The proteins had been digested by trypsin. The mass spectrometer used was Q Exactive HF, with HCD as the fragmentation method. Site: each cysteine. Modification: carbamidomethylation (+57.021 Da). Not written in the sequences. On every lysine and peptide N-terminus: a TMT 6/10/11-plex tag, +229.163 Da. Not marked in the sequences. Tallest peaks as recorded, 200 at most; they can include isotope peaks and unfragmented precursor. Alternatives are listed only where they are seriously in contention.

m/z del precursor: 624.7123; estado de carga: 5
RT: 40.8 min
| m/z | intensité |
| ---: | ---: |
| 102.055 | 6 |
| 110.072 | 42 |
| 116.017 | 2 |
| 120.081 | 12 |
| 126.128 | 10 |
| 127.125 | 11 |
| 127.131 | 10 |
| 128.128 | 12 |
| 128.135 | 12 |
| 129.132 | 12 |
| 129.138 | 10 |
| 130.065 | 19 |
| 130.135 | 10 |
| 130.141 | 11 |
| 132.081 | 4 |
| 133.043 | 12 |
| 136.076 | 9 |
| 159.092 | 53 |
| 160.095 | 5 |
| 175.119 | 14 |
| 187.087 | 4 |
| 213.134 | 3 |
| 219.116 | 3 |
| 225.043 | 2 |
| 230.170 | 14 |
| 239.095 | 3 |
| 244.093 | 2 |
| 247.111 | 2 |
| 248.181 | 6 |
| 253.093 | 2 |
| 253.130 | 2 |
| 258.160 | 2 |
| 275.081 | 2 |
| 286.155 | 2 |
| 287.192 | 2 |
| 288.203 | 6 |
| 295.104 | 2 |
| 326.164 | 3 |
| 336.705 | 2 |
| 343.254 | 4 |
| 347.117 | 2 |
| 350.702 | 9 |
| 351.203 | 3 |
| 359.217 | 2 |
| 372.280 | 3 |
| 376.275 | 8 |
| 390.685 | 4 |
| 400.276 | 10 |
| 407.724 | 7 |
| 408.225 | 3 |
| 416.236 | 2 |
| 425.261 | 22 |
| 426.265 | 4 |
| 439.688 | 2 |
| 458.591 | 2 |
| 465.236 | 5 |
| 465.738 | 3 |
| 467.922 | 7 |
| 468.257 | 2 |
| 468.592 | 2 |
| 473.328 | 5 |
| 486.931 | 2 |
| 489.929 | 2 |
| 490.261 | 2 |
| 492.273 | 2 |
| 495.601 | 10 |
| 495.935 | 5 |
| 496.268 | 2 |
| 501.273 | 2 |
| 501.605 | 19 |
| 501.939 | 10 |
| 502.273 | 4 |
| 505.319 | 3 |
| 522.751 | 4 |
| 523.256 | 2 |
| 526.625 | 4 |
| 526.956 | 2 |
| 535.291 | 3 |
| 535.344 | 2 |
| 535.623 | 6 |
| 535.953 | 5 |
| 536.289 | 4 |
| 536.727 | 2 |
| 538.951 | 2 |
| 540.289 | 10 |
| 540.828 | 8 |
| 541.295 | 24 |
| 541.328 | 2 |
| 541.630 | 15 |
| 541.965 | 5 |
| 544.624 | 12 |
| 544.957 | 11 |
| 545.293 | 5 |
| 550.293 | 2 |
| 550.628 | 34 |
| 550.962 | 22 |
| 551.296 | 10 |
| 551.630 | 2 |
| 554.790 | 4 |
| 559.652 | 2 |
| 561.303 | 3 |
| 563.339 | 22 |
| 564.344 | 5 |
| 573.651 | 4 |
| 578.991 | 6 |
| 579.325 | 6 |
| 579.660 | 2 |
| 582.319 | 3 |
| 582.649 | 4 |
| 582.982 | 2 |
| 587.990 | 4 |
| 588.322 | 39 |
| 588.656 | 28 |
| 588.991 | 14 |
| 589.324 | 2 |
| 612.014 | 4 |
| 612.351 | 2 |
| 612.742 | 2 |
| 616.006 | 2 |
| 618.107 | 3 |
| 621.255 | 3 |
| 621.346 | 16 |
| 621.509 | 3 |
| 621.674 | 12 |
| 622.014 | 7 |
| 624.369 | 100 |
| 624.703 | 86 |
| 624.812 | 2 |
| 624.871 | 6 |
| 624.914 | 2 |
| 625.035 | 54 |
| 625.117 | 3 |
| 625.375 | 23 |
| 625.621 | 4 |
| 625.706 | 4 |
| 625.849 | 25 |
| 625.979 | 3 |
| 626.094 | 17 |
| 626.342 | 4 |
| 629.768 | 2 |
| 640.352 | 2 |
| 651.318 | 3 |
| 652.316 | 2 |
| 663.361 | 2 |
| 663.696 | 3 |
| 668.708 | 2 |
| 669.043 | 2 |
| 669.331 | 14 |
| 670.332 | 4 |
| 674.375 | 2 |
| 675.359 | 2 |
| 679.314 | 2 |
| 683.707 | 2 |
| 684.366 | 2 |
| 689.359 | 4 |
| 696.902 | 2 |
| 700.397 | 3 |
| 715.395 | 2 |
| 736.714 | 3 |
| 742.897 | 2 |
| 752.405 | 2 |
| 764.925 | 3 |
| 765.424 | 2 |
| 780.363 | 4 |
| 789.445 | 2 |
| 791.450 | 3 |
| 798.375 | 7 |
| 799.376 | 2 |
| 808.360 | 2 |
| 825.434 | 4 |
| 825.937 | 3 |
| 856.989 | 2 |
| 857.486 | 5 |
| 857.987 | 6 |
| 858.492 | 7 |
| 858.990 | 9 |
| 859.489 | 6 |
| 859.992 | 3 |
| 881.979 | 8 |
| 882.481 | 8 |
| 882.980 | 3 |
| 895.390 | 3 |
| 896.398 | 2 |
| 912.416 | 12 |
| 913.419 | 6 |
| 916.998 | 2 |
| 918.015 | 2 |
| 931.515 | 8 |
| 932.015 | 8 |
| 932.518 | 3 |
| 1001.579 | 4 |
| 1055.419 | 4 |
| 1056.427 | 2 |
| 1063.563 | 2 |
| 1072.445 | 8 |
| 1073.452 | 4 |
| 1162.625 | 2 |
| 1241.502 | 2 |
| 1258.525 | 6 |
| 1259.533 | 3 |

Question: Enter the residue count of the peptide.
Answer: The peptide is 21 residues long.

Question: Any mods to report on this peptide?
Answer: Yes, it bears deamidation on N7.

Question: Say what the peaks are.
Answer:
175.119: y1 +R
288.203: y2 +L
425.261: y3 +H
213.134: y3++
540.289: y4 +D
669.331: y5 +E
798.375: y6 +E
912.416: y7 +N
1072.445: y8 +C
536.727: y8++
1258.525: y9 +W
629.768: y9++
287.192: b1 +G
400.276: b2 +I
563.339: b3 +Y
700.397: b4 +H
350.702: b4++
407.724: b5++ +N
465.236: b6++ +D
522.751: b7++ +N(+0.98)
467.922: b8+++ +K
501.605: b9+++ +T
825.434: b10++ +F
550.628: b10+++
881.979: b11++ +L
588.322: b11+++
931.515: b12++ +V
621.346: b12+++
736.714: b14+++ +WC
651.318: y5-H2O
326.164: y5-H2O++
780.363: y6-H2O
390.685: y6-H2O++
895.390: y7-NH3
1055.419: y8-NH3
1241.502: y9-NH3
621.255: y9-NH3++
742.897: b9-H2O++
372.280: a2
535.344: a3
244.093: int(NE)
253.093: int(DH)
258.160: int(VW-CO)
275.081: int(CN)
286.155: int(VW)
347.117: int(WC)
102.055: Imm-E
110.072: Imm-H
120.081: Imm-F
133.043: Imm-C(cam)
136.076: Imm-Y
159.092: Imm-W
230.170: cleaved tag
126.128: reporter ion
127.125: reporter ion
127.131: reporter ion
128.128: reporter ion
128.135: reporter ion
129.132: reporter ion
129.138: reporter ion
130.135: reporter ion
130.141: reporter ion
160.095: Imm-W 13C
351.203: b4++ 13C
408.225: b5++ 13C
426.265: y3 13C
465.738: b6++ 13C
468.257: b8+++ 13C
468.592: b8+++ 13C2
501.939: b9+++ 13C
502.273: b9+++ 13C2
523.256: b7++ 13C
550.962: b10+++ 13C
551.296: b10+++ 13C2
551.630: b10+++ 13C3
564.344: b3 13C
588.656: b11+++ 13C
588.991: b11+++ 13C2
589.324: b11+++ 13C3
652.316: y5-H2O 13C
670.332: y5 13C
799.376: y6 13C
825.937: b10++ 13C
882.481: b11++ 13C
882.980: b11++ 13C2
896.398: y7-NH3 13C
913.419: y7 13C
932.015: b12++ 13C
932.518: b12++ 13C2
1056.427: y8-NH3 13C
1073.452: y8 13C
1259.533: y9 13C

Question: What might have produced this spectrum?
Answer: GIYHNDN(+0.98)KTFLVWCNEEDHLR
Est. probability: 95%

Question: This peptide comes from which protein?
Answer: Arginine kinase (Q9NH48), residues 209 to 229.

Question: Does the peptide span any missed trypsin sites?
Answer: Count: 1. Location: after K8.

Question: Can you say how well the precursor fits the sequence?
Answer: Since the calculated m/z is 624.7140, the error works out to -2.7 ppm.

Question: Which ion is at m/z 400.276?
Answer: m/z 400.276: b2, the first 2 residues (GI), charge 1+.